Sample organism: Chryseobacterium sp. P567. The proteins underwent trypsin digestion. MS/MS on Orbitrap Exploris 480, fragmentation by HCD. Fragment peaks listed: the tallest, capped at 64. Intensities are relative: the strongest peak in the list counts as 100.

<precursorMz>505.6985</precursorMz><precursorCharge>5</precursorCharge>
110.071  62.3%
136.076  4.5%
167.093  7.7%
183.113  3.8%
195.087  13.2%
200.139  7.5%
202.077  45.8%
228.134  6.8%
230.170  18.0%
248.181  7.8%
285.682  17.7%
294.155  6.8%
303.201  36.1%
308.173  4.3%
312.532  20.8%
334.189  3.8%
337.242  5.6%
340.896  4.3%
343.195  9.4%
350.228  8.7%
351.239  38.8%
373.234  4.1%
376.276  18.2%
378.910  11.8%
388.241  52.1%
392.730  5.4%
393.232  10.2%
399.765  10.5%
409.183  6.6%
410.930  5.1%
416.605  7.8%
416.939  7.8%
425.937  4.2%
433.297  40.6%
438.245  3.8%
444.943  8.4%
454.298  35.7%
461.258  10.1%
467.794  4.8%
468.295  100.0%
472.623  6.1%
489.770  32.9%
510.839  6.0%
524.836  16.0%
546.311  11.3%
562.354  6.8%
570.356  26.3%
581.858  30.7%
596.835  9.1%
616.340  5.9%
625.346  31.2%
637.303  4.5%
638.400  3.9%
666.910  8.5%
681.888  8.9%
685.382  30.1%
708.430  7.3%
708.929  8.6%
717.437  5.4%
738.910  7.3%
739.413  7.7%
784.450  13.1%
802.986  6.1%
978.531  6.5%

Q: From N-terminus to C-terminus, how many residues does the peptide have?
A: The peptide is 17 residues long.

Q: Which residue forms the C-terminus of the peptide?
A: Lysine, written K.

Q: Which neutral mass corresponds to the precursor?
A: Taking the proton mass 1.00728 off the m/z and then multiplying by 5 gives 2523.456 Da.

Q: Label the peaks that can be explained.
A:
376.276	y1 +K(tmt)
433.297	y2 +G
570.356	y3 +H
285.682	y3^2
685.382	y4 +D
343.195	y4^2
784.450	y5 +V
392.730	y5^2
461.258	y6^2 +H
978.531	y7 +G
489.770	y7^2
546.311	y8^2 +I
596.835	y9^2 +T
625.346	y10^2 +G
681.888	y11^2 +I
738.910	y12^2 +N
351.239	b2^2 +(tmt)-NK(tmt)
399.765	b3^2 +P
468.295	b4^2 +H
312.532	b4^3
524.836	b5^2 +L
350.228	b5^3
581.858	b6^2 +N
388.241	b6^3
638.400	b7^2 +I
425.937	b7^3
666.910	b8^2 +G
444.943	b8^3
717.437	b9^2 +T
334.189	y4-H2O^2
616.340	y10-H2O^2
708.430	b9-H2O^2
708.929	b9-NH3^2
167.093	internal GH-CO
195.087	internal GH
200.139	internal LN-CO
228.134	internal LN
294.155	internal GHV
308.173	internal IGH
409.183	internal GHVD
110.071	immonium H
230.170	whole tag
739.413	y12^2 iso1

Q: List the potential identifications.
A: (tmt)-NK(tmt)PHLNIGTIGHVDHGK(tmt) (confidence 99%)

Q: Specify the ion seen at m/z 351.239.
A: The ion b2^2 gives the peak at m/z 351.239; it corresponds to the first 2 residues (NK), charge 2+.